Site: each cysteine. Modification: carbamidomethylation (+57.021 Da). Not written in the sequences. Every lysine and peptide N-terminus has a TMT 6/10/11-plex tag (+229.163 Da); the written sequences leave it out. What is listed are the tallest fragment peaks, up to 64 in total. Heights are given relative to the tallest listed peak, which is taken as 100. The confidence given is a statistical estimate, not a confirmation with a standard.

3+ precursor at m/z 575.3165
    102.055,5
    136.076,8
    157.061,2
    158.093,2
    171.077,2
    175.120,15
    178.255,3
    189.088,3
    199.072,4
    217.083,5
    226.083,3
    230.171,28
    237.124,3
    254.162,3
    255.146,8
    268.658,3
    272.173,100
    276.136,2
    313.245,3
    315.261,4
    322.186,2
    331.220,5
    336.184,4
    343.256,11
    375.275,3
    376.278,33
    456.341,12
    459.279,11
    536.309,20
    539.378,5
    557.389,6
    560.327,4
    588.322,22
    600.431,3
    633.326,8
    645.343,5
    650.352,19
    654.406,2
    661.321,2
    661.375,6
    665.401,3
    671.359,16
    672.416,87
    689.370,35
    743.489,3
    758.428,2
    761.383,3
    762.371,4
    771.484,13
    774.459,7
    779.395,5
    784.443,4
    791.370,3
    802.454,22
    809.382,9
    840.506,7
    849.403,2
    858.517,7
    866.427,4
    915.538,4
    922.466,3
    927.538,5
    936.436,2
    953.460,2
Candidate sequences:
- LLTDVSSENCK, probability 99%
Calculated mass: 1722.9228 Da
Precursor error: +2.8 ppm
Share of listed intensity explained: 49%
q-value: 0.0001
Protein: Type I-B CRISPR-associated protein Cas8b/Csh1 (Dhaf_3939, B8FSG5)
Location: 26-36
Neutral mass: 1722.928 Da
Residues the ladder does not order: none
Peak annotations: 102.055 Imm-E, 189.088 int TD-CO, 199.072 int TD-H2O, 217.083 int TD, 230.171 tag ion, 268.658 y2²⁺, 315.261 a1, 343.256 b1, 376.278 y1, 456.341 b2, 536.309 y2, 539.378 b3-H2O, 557.389 b3, 633.326 y3-NH3, 650.352 y3, 654.406 b4-H2O, 672.416 b4, 743.489 a5, 761.383 y4-H2O, 762.371 y4-NH3, 771.484 b5, 779.395 y4, 840.506 b6-H2O, 849.403 y5-NH3, 858.517 b6, 866.427 y5, 927.538 b7-H2O, 936.436 y6-NH3, 953.460 y6
Probable second peptide in the scan: TQETLLGTYTDPR (3+, m/z 575.31): 175.120 y1, 272.173 y2, 459.279 b2, 588.322 b3, 689.370 b4, 802.454 b5, 809.382 y7, 915.538 b6, 922.466 y8

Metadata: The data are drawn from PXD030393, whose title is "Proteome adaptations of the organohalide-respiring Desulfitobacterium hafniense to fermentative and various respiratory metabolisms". The material is from Desulfitobacterium hafniense DCB-2. Proteins were digested with trypsin. Acquisition: HCD on Orbitrap Fusion Lumos.